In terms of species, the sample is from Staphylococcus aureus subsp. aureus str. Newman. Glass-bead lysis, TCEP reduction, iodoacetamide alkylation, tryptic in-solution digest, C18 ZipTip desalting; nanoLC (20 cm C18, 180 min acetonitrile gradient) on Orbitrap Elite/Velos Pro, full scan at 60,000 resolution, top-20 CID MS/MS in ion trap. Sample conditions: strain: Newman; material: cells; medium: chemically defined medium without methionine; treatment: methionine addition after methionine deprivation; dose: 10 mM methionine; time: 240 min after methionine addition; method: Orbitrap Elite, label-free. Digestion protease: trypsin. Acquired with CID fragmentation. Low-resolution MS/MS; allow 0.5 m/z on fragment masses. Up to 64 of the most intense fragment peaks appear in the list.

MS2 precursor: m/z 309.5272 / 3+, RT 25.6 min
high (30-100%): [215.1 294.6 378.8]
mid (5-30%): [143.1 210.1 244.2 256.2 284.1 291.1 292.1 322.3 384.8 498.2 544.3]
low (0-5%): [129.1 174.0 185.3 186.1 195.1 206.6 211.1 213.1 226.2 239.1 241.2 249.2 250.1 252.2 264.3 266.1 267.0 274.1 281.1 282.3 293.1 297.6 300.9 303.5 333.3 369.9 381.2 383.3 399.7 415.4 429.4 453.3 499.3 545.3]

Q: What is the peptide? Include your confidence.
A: [Carbamidomethyl]-ILVDGKPK, probable, 90%

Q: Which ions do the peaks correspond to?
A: 129.1 [y1-H2O], 143.1 [a1], 215.1 [y4(2+)], 244.2 [y2], 256.2 [a2], 284.1 [b2], 322.3 [y6(2+)], 378.8 [y7(2+)], 429.4 [y4], 498.2 [b4], 499.3 [b4+i], 544.3 [y5], 545.3 [y5+i]

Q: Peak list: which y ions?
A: y2, y4, y5, y6 and y7.